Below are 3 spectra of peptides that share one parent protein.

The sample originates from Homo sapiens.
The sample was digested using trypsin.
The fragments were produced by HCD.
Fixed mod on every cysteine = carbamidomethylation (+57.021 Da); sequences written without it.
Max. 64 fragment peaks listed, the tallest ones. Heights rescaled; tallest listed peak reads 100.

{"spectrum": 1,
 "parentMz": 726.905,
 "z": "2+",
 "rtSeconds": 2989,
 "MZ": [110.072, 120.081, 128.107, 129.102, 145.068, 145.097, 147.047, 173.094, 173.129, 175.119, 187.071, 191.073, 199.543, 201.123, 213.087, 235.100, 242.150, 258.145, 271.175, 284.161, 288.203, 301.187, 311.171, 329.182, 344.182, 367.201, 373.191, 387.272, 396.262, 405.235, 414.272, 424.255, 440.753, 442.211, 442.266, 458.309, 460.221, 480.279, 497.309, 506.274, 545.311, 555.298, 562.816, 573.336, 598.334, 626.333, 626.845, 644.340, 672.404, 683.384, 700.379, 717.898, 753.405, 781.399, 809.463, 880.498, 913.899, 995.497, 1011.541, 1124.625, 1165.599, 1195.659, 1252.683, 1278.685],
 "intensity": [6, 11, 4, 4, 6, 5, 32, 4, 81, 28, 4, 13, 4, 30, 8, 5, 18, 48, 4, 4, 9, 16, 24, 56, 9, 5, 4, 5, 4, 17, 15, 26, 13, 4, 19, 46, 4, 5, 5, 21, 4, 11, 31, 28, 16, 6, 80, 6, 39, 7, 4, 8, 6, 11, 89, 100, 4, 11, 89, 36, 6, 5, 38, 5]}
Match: SIGALMAHVDAVIR - 0.99
Annotation:
110.072: immonium H
173.129: a2
175.119: y1
187.071: internal DA
201.123: b2
242.150: internal IGA
258.145: b3
271.175: y2-NH3
288.203: y2
301.187: a4
311.171: b4-H2O
329.182: b4
373.191: internal GALM
387.272: y3
405.235: y7^2
414.272: a5
424.255: b5-H2O
440.753: y8^2
442.266: b5
458.309: y4
506.274: y9^2
555.298: b6-H2O
562.816: y10^2
573.336: y5
598.334: y11^2
626.333: b7-H2O
626.845: y12^2
644.340: b7
672.404: y6
683.384: y13^2
717.898: precursor-H2O^2
753.405: a8
781.399: b8
809.463: y7
880.498: y8
995.497: b10
1011.541: y9
1124.625: y10
1165.599: b12
1195.659: y11
1252.683: y12
1278.685: b13

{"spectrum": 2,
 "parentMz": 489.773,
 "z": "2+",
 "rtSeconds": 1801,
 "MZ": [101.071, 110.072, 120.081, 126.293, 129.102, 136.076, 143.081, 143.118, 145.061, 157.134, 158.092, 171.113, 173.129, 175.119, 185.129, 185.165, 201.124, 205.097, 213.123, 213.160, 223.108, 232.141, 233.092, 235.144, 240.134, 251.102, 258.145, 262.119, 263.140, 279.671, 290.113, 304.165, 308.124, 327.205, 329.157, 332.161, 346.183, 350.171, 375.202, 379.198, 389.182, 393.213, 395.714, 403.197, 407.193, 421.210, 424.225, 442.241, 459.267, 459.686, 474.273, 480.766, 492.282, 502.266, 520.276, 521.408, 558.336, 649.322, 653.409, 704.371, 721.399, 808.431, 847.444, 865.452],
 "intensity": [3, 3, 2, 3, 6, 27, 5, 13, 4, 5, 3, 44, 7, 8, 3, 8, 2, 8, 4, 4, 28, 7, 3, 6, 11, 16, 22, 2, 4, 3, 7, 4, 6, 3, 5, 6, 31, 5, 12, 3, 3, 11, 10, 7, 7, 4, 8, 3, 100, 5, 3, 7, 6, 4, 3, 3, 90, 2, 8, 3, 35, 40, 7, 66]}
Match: LGSYVINGR - 0.99
Annotation:
136.076: immonium Y
143.118: a2
145.061: internal GS
158.092: y1-NH3
171.113: b2
175.119: y1
185.165: internal VI-CO
213.160: internal VI
223.108: internal SY-CO
232.141: y2
233.092: internal SY-H2O
235.144: internal YV-CO
240.134: b3-H2O
251.102: internal SY
258.145: b3
263.140: internal YV
279.671: y5^2
290.113: internal GSY-H2O
308.124: internal GSY
327.205: internal VIN
329.157: y3-NH3
332.161: internal SYV-H2O
346.183: y3
350.171: internal SYV
393.213: a4
395.714: y7-H2O^2
403.197: b4-H2O
407.193: internal GSYV
421.210: b4
424.225: y8-H2O^2
442.241: y4-NH3
459.267: y4
480.766: precursor-H2O^2
492.282: a5
502.266: b5-H2O
520.276: b5
558.336: y5
704.371: y6-NH3
721.399: y6
808.431: y7
847.444: y8-H2O
865.452: y8

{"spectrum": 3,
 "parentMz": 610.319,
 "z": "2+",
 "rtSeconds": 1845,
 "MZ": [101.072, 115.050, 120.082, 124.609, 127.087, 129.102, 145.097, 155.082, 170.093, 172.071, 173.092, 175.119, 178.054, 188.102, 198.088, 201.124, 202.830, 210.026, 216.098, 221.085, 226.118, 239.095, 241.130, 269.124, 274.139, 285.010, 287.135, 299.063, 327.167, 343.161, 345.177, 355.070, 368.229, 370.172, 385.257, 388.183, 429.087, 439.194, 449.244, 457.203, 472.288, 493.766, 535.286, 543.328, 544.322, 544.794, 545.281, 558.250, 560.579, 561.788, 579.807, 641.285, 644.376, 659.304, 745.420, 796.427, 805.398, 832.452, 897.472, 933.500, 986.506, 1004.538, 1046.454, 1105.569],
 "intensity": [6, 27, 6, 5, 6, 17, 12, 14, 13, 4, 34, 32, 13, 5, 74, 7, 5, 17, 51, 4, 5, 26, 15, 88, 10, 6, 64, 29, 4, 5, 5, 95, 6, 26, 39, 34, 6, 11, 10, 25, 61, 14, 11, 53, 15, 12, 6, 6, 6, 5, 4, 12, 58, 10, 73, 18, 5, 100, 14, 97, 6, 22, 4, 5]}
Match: [Carbamyl]-ATATSTTASPLR - 0.99
Annotation:
115.050: b1
145.097: internal TA-CO
155.082: internal TA-H2O
173.092: internal TA
175.119: y1
188.102: a2
198.088: b2-H2O
216.098: b2
269.124: b3-H2O
274.139: internal TAT
287.135: b3
368.229: y3-NH3
370.172: b4-H2O
385.257: y3
388.183: b4
457.203: b5-H2O
472.288: y4
493.766: y10-H2O^2
543.328: y5
558.250: b6-H2O
644.376: y6
659.304: b7-H2O
745.420: y7
832.452: y8
933.500: y9
1004.538: y10

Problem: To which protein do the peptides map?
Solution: Prolyl hydroxylase EGLN2 (EGLN2, Q96KS0).

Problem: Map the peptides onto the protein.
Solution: ATATSTTASPLR (66-77), SIGALMAHVDAVIR (252-265), LGSYVINGR (271-279).

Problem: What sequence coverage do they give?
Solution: covered=35; length=407 residues; coverage=9%